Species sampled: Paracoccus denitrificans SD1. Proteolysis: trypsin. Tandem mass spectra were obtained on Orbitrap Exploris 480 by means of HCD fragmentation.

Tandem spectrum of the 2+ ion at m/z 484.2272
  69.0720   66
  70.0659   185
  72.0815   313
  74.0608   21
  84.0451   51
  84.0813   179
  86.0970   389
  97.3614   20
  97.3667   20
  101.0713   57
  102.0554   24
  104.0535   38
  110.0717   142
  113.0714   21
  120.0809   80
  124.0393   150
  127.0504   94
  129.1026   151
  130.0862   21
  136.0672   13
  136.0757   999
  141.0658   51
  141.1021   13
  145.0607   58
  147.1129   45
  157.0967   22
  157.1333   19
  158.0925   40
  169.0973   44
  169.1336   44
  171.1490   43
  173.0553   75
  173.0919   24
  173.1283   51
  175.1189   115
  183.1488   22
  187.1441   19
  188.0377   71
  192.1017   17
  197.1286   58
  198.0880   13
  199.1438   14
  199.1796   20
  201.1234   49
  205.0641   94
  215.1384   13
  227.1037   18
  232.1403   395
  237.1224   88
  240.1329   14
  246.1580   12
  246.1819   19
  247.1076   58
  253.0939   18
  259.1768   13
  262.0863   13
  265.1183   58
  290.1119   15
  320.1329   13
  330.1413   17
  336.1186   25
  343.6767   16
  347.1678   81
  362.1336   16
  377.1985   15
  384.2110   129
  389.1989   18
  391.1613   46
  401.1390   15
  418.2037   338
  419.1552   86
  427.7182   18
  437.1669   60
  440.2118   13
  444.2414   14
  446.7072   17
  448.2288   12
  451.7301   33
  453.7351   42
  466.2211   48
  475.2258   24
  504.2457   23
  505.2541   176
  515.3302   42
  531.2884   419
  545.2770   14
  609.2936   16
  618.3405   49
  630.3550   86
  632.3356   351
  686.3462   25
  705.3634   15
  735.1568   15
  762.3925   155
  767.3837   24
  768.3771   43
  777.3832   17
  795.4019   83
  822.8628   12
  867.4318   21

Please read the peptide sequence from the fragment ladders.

The precursor, m/z 484.2272 with charge state 2+, has neutral mass 966.440 Da.

y fragments, read from the C-terminus, starting with one water and one proton (19.018):
y1 175.1189: +156.1011 = R
y2 232.1403: +57.0214 = G
y3 347.1678: +115.0275 = D
y4 418.2037: +71.0359 = A
y5 531.2884: +113.0847 = L/I
y6 632.3356: +101.0472 = T
y7 795.4019: +163.0663 = Y
From: last y ion; to: whole peptide (MH+); difference: 172.05 = maybe D + G; order not shown

Beginning at a proton (1.007), read the b ions from the N-terminus:
b2 173.0553: +172.0480 = maybe D + G; order not shown
b3 336.1186: +163.0633 = Y
b4 437.1669: +101.0483 = T

Partial sequence: [172.0480 Da]YTLADGR. L is written for L/I.

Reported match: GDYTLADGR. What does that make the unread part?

172.0480: GD, 172.048 by calculation
The peptide's calculated mass is 966.441 Da.

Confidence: 0.99
Peak assignments: 175.1189: y1, 232.1403: y2, 347.1678: y3, 418.2037: y4, 531.2884: y5, 632.3356: y6, 795.4019: y7, 173.0553: b2, 336.1186: b3, 437.1669: b4, 158.0925: y1-17, 330.1413: y3-17, 777.3832: y7-18, 389.1989: y7-18^2+, 446.7072: y8-18^2+, 419.1552: b4-18, 145.0607: a2, 475.2258: p-18^2+, 187.1441: internal TL-28, 197.1286: internal TL-18, 215.1384: internal TL, 237.1224: internal YT-28, 247.1076: internal YT-18, 265.1183: internal YT, 74.0608: immonium T, 86.0970: immonium L/I, 136.0757: immonium Y